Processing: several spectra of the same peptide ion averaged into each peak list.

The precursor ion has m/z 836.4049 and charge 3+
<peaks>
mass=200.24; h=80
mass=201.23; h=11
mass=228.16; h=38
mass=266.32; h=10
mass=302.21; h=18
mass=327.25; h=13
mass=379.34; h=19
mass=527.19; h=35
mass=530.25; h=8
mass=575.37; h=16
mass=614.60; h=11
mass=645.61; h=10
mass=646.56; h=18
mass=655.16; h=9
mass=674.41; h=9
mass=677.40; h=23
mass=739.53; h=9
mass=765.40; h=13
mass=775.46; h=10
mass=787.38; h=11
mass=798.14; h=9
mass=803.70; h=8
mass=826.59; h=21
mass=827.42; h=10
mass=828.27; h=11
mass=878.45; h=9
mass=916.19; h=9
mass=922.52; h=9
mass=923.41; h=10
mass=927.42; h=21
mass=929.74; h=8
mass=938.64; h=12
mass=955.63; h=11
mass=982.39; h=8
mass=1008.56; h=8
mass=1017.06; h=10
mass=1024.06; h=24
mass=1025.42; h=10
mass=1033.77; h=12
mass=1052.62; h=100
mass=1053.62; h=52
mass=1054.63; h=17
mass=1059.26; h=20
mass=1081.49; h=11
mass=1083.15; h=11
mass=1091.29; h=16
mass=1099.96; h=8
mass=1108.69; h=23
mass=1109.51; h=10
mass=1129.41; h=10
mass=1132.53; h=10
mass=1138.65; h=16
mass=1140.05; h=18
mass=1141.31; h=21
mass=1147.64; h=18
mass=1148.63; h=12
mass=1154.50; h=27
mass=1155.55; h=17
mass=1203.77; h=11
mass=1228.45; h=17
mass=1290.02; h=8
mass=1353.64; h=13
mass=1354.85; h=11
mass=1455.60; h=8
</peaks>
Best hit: NIVDGNHQM(+15.99)EPGM(+15.99)PESFNVL(+6.02)LK (prob. 99%)
PTMs: oxidation on M9, oxidation on M13 and a heavy SILAC label on L20 | Chemical formula: C101[13C]6H169N29O36S2 | Calculated monoisotopic mass: 2506.1928 Da | Cleavages seen: 11 of 21 | Residues the ladder does not order: N1-I2, G5-Q8, P11-M13, F17-V19, L20-K22
Fragment matches:
- 200.24: a(2)+
- 228.16: b(2)+
- 327.25: b(3)+
- 379.34: y(3)+
- 527.19: y(9)++
- 575.37: y(5)-NH3+
- 677.40: y(12)++
- 739.53: y(6)+
- 826.59: y(7)+
- 827.42: y(7)+ M+1
- 878.45: b(8)+
- 955.63: y(8)+
- 1008.56: b(9)-NH3+
- 1025.42: b(9)+
- 1033.77: y(18)++
- 1052.62: y(9)+
- 1053.62: y(9)+ M+1
- 1091.29: y(19)++
- 1154.50: b(10)+
- 1155.55: b(10)+ M+1
- 1353.64: y(12)+
- 1455.60: b(13)+

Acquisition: The biological source of the sample is Escherichia coli. Fragment ions were generated by HCD. The fragment scans are low resolution (about ±0.5 m/z).